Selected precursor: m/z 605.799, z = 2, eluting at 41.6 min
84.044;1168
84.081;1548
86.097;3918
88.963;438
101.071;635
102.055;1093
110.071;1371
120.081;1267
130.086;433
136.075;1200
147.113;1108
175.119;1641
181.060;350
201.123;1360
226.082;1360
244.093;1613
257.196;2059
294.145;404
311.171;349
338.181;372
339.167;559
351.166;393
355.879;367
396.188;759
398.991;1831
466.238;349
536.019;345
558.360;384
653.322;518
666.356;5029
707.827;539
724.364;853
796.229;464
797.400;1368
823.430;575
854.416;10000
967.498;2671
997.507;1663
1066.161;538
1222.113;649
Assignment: ENLGMTVQYR
Est. probability: 0.99
Modified residues: none
Formula: C51H83N15O17S
Calculated mass: 1209.5812 Da
Intensity explained: 66%
Bond coverage: 7 of 9
From protein: Putative beta-arrestin 1 (A0A3Q0KKD3)
Location: 363-372
Organism: Schistosoma mansoni
Order not fixed by the main ion series: E1-N2, T6-V7
Fragment annotation:
| m/z | ion |
|---|---|
| 175.12 | y1 |
| 338.18 | y2 |
| 466.24 | y3 |
| 666.36 | y5 |
| 797.40 | y6 |
| 854.42 | y7 |
| 967.50 | y8 |
| 244.09 | b2 |
| 226.08 | b2-H2O |
| 339.17 | b3-H2O |
| 396.19 | b4-H2O |
| 102.06 | a1 |
| 201.12 | internal-TV |
| 84.04 | imm E-H2O |
| 86.10 | imm L/I |
| 101.07 | imm Q |
| 136.08 | imm Y |

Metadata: The specimen is from Schistosoma mansoni. Experimental condition: material: esophageal fragment of adult worm; time: adult, 45 days after mouse infection. Protease used: trypsin. The measurements were made on Q Exactive HF.